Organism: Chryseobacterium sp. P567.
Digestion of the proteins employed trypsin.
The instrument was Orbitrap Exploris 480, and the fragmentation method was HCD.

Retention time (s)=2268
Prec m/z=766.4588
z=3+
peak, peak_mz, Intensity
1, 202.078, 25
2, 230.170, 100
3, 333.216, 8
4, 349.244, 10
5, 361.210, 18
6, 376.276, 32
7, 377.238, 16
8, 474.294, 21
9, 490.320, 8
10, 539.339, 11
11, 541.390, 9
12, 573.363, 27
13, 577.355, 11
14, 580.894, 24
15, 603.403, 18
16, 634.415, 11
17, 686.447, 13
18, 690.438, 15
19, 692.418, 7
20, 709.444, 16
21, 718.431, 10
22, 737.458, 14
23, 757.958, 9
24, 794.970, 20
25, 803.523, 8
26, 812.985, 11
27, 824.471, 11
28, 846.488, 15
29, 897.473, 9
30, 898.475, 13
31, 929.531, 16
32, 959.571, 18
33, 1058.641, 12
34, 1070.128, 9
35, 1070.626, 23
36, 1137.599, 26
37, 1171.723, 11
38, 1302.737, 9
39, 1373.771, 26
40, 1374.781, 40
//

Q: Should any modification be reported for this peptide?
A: Yes, the following: a TMT 6/10/11-plex tag on the N-terminus, a TMT 6/10/11-plex tag on K6 and a TMT 6/10/11-plex tag on K14.

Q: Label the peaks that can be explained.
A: y1 (376.276), y2 (539.339), y4 (709.444), y5 (824.471), y8 (1137.599), b1 (377.238), b3 (577.355), b4 (690.438), b5 (803.523), b6++ (580.894), b9++ (737.458), b10++ (794.970), y4-NH3 (692.418), a1 (349.244), whole tag (230.170)

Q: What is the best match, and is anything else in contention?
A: (+229.16)-FTVIIK(+229.16)PTDDAVYK(+229.16)
Confidence: 99%
Lower-ranked matches: none in contention

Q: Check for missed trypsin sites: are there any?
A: No, none.

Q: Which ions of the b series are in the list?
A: b1, b3, b4, b5, b6, b9 and b10.

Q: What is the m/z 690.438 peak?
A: At m/z 690.438: b4, corresponding to the first 4 residues (FTVI), charge 1+.

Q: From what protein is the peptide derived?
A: Biopolymer transporter ExbD (EU348_01925, A0A411DI18, Chryseobacterium indologenes), residues 131 to 144; it is shared, with other genes numbering 4.